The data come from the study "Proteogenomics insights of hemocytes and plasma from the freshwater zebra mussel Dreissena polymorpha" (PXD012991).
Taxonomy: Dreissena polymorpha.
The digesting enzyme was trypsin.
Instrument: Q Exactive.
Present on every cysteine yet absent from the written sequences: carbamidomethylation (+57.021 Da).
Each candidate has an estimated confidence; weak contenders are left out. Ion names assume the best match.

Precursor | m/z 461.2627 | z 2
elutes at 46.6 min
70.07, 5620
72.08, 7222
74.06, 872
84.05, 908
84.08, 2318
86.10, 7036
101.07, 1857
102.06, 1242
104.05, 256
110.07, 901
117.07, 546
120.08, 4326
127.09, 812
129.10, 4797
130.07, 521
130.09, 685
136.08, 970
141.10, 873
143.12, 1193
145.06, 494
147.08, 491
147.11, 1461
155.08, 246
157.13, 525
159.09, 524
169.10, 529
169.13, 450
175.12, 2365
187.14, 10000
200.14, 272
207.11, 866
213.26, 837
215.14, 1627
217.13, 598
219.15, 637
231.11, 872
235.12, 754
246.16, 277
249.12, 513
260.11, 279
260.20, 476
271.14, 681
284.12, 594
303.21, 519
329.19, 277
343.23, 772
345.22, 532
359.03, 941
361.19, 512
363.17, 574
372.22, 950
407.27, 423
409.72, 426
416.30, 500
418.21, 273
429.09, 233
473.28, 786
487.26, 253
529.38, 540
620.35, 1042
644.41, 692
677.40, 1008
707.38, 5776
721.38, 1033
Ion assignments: 175.12 = y1; 246.16 = y2; 345.22 = y3; 473.28 = y4; 620.35 = y5; 707.38 = y6; 215.14 = b2; 74.06 = a1; 187.14 = a2; 363.17 = SFQ internal; 72.08 = immonium V; 84.05 = immonium Q-NH3; 86.10 = immonium L/I; 101.07 = immonium Q; 120.08 = immonium F
Best hit: TLSFQVAR
Confidence: 99%
Other possibilities: none found
Elemental formula: C41H68N12O12 | Calculated monoisotopic mass: 920.5080 Da | Cleavages seen: 6 of 7 | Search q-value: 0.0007 | Protein match: Phenylalanyl tRNA synthetase beta chain core domain-containing protein (DPMN_130578, A0A9D4H7U7) | Protein positions: 45-52 | Species: Dreissena polymorpha | Residues the ladder does not order: T1-L2